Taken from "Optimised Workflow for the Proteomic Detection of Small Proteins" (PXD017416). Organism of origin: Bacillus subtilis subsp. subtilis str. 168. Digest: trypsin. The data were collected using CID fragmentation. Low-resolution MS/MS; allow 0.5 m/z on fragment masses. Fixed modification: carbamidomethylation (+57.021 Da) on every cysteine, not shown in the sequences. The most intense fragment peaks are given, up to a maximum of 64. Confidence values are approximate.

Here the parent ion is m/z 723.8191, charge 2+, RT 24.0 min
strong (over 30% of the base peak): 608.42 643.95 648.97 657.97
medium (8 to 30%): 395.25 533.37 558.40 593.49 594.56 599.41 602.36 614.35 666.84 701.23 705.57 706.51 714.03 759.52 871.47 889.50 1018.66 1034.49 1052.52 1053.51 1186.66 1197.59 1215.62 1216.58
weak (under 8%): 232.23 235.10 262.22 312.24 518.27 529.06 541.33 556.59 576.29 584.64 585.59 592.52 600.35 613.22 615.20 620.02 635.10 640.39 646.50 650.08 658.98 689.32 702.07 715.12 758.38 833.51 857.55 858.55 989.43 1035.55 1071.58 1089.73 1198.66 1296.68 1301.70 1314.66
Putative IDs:
1. EEAQRSGMYYVN, 0.99
Modified residues: none; Calculated mass: 1445.6245 Da; Mass error: -0.6 ppm; Explained intensity: 56%; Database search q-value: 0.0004; Source protein: Small ribosomal subunit protein uS2 (rpsB, P21464); Position in protein: 82-93; Peptide ends: one end was not made by the enzyme; Stretches of unproven order: E1-Q4, S6-G7
Identified fragments: 232.23 y2; 395.25 y3; 558.40 y4; 689.32 y5; 833.51 y7; 989.43 y8; 614.35 b5; 758.38 b7; 889.50 b8; 1052.52 b9; 1215.62 b10; 608.42 b10^2+; 1314.66 b11; 657.97 b11^2+; 541.33 y4-NH3; 312.24 b3-H2O; 871.47 b8-H2O; 1034.49 b9-H2O; 1197.59 b10-H2O; 1296.68 b11-H2O; 648.97 b11-H2O^2+; 615.20 b5 iso1; 1053.51 b9 iso1; 1216.58 b10 iso1